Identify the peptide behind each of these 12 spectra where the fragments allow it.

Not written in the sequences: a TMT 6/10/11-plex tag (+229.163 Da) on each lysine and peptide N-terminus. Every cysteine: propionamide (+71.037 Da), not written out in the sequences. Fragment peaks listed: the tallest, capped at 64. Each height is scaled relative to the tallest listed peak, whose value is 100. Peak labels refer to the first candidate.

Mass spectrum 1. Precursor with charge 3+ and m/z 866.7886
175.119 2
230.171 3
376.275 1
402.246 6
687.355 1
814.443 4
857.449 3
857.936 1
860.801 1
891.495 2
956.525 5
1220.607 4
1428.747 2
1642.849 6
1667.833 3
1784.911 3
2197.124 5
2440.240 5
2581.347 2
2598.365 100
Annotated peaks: 175.12 is y1, 402.25 is y3, 814.44 is y7, 956.53 is y9, 891.50 is y16²⁺, 1428.75 is b10, 1642.85 is b12, 857.45 is b13²⁺, 1784.91 is b14, 2197.12 is b18, 860.80 is precursor-H2O³⁺, 2598.37 is precursor, 230.17 is whole tag
Peptide matches:
1) CQLGDRLNVEVDAAPTVDLNR	90%
Molecular formula: C106[13C]4H185N32[15N]O37S
Intensity explained: 88%
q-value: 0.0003

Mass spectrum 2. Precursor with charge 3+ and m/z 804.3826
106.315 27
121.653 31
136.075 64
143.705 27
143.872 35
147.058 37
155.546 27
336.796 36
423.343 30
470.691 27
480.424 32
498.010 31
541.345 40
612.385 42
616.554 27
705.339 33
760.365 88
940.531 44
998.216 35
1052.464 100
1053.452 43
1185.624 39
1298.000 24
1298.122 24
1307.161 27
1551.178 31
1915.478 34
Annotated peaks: 541.35 is y5, 612.39 is y6, 940.53 is y9, 1185.62 is y12, 760.37 is b5, 1052.46 is b7, 136.08 is imm(Y)
Peptide matches:
1) EQSGEYECSASNDVAAPVVR	90%
Molecular formula: C97[13C]4H160N27[15N]O38S
Intensity explained: 40%
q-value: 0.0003
Protein's organism: Mus musculus

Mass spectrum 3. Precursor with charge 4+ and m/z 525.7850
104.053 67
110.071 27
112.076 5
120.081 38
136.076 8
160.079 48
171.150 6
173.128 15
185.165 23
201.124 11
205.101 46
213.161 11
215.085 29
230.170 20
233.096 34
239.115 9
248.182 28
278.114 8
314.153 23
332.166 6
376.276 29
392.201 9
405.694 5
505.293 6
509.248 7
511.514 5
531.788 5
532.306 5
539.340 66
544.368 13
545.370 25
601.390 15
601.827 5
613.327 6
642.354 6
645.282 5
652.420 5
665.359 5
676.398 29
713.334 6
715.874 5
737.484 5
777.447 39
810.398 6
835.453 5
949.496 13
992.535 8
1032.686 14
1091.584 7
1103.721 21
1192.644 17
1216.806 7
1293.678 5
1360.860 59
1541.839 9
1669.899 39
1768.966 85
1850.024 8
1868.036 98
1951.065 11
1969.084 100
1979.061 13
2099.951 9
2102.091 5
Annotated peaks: 376.28 is y1, 539.34 is y2, 676.40 is y3, 777.45 is y4, 949.50 is y6, 531.79 is y7²⁺, 613.33 is y8²⁺, 104.05 is imm(M), 110.07 is imm(H), 136.08 is imm(Y), 230.17 is whole tag
Peptide matches:
1) MTVVQSYLGDTHYK	99%
Molecular formula: C89[13C]8H152N20[15N]2O27S
Intensity explained: 24%
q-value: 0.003
Protein's organism: Mus musculus

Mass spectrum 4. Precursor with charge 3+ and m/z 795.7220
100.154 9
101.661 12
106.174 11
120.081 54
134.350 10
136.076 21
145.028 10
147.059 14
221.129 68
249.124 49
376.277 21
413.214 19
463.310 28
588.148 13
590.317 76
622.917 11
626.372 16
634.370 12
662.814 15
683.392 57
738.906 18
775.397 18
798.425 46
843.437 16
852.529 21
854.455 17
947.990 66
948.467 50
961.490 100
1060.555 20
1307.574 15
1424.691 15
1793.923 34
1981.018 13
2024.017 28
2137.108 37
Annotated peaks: 376.28 is y1, 463.31 is y2, 626.37 is y3, 683.39 is y4, 798.43 is y5, 961.49 is y6, 1060.56 is y7, 590.32 is b3, 948.47 is b6, 1424.69 is b10, 120.08 is imm(F), 136.08 is imm(Y)
Peptide matches:
1) SCVPSCFETVYDGYSK	99%
Molecular formula: C100[13C]8H163N21[15N]2O33S2
Intensity explained: 48%
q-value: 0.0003
Protein's organism: Mus musculus

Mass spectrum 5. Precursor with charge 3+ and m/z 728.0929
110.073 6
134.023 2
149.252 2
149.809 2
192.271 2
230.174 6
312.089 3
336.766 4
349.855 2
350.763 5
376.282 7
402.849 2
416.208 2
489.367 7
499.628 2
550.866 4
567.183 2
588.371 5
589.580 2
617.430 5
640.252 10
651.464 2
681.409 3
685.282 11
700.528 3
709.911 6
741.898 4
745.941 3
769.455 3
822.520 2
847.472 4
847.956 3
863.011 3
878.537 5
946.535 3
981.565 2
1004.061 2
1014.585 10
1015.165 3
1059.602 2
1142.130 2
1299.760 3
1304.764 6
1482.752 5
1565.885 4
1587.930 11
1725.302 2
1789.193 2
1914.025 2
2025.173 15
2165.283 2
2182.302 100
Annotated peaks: 376.28 is y1, 489.37 is y2, 617.43 is y3, 878.54 is y6, 741.90 is y11²⁺, 700.53 is b2, 350.76 is b2²⁺, 588.37 is b6²⁺, 1304.76 is b7, 681.41 is b8²⁺, 709.91 is b9²⁺, 1565.89 is b10, 847.47 is b11²⁺, 2182.30 is precursor, 230.17 is whole tag
Peptide matches:
1) KIPGFCEGGFQIK	99%
Molecular formula: C93[13C]12H167N20[15N]3O24S
Intensity explained: 55%
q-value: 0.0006
Protein's organism: Mus musculus

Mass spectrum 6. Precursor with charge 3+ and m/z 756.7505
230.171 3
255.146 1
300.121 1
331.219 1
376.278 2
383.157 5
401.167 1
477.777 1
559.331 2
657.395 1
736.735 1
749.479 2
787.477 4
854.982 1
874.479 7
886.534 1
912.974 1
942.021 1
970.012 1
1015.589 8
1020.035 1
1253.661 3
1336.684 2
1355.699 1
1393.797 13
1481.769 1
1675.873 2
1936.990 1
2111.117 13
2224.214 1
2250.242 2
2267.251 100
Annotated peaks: 376.28 is y1, 1481.77 is y9, 912.97 is y12²⁺, 331.22 is b1, 787.48 is b5, 230.17 is whole tag
Peptide matches:
1) TLTELKDDM(+15.99)NAEGK	90%
Molecular formula: C88[13C]12H169N20[15N]3O33S
Intensity explained: 7%
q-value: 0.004
Protein's organism: Mus musculus

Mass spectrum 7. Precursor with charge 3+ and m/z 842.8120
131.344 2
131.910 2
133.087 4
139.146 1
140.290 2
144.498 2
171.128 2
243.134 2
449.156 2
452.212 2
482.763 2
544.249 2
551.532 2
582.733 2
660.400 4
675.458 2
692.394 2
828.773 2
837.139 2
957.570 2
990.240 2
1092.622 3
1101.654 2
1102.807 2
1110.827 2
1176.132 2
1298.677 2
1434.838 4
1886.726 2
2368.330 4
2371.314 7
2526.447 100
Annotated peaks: 1092.62 is y10, 660.40 is b5²⁺, 1434.84 is b6, 837.14 is precursor-NH3³⁺
Peptide matches:
1) MKKEDDSLTIFGVAER	60%

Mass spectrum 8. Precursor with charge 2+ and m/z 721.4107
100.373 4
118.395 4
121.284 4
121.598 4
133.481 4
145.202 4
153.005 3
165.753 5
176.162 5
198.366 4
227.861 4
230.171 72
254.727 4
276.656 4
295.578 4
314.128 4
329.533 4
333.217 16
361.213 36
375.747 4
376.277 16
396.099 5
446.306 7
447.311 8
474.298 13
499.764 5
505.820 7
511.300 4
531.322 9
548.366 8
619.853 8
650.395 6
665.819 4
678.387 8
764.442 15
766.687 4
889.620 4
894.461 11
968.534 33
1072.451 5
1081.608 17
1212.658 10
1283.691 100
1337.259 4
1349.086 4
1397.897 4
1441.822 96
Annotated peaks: 376.28 is y1, 447.31 is y2, 548.37 is y3, 764.44 is y5, 968.53 is y7, 1081.61 is y8, 361.21 is b1, 474.30 is b2, 531.32 is b3, 678.39 is b4, 894.46 is b6, 333.22 is a1, 446.31 is a2, 650.40 is a4, 1441.82 is precursor, 230.17 is whole tag
Peptide matches:
1) MIGFSETAK	99%
Molecular formula: C59[13C]8H110N12[15N]2O18S
Intensity explained: 61%
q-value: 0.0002
Protein's organism: Mus musculus

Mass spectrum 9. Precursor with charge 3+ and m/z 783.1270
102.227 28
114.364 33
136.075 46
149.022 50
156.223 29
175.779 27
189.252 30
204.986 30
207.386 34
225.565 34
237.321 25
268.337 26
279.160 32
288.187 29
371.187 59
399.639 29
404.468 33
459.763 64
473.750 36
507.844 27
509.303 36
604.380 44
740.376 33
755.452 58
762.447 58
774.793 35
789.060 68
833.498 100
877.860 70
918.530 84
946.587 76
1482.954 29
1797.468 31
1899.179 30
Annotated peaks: 604.38 is y3, 762.45 is y5, 833.50 is y6, 946.59 is y7, 755.45 is b5, 918.53 is b6, 136.08 is imm(Y)
Peptide matches:
1) FPAPLYVGEVVLASAEVK	90%
Molecular formula: C106[13C]8H181N21[15N]2O29
Intensity explained: 32%
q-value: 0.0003
Protein's organism: Mus musculus

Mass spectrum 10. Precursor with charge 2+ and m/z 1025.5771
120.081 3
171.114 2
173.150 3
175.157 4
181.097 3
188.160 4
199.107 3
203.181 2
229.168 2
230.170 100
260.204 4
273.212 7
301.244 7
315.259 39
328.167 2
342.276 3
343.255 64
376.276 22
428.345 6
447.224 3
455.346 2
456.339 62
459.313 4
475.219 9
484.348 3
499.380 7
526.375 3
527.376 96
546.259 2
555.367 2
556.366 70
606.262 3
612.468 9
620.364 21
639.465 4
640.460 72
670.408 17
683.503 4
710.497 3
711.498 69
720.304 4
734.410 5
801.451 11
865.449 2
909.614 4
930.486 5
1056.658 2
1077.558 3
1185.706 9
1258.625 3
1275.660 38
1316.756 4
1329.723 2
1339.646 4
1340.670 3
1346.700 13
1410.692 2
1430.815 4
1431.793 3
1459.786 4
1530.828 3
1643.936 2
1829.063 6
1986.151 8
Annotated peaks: 376.28 is y1, 620.36 is y3, 734.41 is y4, 865.45 is y5, 1339.65 is y9, 1410.69 is y10, 343.26 is b1, 456.34 is b2, 527.38 is b3, 640.46 is b4, 711.50 is b5, 1056.66 is b8, 1185.71 is b9, 1316.76 is b10, 459.31 is y2-CH4SO, 556.37 is y3-CH4SO, 670.41 is y4-CH4SO, 801.45 is y5-CH4SO, 1077.56 is y7-CH4SO, 1275.66 is y9-CH4SO, 1346.70 is y10-CH4SO, 1459.79 is y11-CH4SO, 1530.83 is y12-CH4SO, 315.26 is a1, 428.35 is a2, 499.38 is a3, 612.47 is a4, 683.50 is a5, 171.11 is internal PT-CO, 181.10 is internal PT-H2O, 199.11 is internal PT, 475.22 is internal PTFE, 606.26 is internal PTFEM, 720.30 is internal PTFEMN, 120.08 is imm(F), 230.17 is whole tag
Peptide matches:
1) ILALAPTFEMNPM(+15.99)K	99%
Molecular formula: C88[13C]8H158N18[15N]2O24S2
Intensity explained: 89%
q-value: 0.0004
Protein's organism: Mus musculus

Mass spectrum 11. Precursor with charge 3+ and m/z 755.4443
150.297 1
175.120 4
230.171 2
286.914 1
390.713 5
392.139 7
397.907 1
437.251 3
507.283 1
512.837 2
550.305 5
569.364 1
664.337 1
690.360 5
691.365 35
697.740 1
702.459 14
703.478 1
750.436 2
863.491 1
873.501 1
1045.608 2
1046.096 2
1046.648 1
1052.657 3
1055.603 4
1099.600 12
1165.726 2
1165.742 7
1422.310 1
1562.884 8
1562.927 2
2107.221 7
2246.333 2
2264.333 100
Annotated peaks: 175.12 is y1, 873.50 is y5, 437.25 is y5²⁺, 1099.60 is y7, 550.31 is y7²⁺, 1562.88 is y12, 702.46 is b2, 1052.66 is b6, 1165.74 is b7, 1045.61 is b13²⁺, 2264.33 is precursor, 230.17 is whole tag
Peptide matches:
1) KDPGPVIPEPEKDR	90%
Molecular formula: C93[13C]12H173N22[15N]3O29
Intensity explained: 65%
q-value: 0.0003
Protein's organism: Mus musculus

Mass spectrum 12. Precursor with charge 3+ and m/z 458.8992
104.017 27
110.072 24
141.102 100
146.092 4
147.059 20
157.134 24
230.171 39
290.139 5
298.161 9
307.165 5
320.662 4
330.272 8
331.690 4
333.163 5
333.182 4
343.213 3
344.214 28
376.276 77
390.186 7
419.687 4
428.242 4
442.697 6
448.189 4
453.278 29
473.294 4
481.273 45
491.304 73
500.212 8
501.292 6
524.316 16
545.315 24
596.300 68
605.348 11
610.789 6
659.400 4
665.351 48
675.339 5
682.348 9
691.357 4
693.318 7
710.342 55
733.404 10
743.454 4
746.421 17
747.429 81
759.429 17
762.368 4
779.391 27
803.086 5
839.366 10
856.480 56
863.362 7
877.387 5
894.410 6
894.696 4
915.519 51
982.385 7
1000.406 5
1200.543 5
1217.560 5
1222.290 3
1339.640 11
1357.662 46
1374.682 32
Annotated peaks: 376.28 is y1, 491.30 is y2, 665.35 is y3, 333.18 is y3²⁺, 779.39 is y4, 344.21 is b1, 481.27 is b2, 596.30 is b3, 710.34 is b4, 442.70 is b5²⁺, 500.21 is b6²⁺, 473.29 is y2-H2O, 762.37 is y4-NH3, 877.39 is y5-NH3, 290.14 is b3-NH3²⁺, 693.32 is b4-NH3, 982.39 is b6-NH3, 453.28 is a2, 682.35 is a4, 1374.68 is precursor, 110.07 is imm(H), 230.17 is whole tag
Peptide matches:
1) NHDNCDK	99%
Molecular formula: C50[13C]8H93N15[15N]2O19S
Intensity explained: 48%
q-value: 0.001
Protein's organism: Mus musculus

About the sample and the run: Organism: Mus musculus. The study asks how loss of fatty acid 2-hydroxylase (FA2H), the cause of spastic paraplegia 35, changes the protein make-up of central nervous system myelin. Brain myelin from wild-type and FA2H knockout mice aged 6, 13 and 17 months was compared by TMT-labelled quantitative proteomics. Proteins were digested with trypsin. Mass spectrometer: LTQ Orbitrap Velos. Fragments with a clear isotope pattern were recalculated as singly charged ions.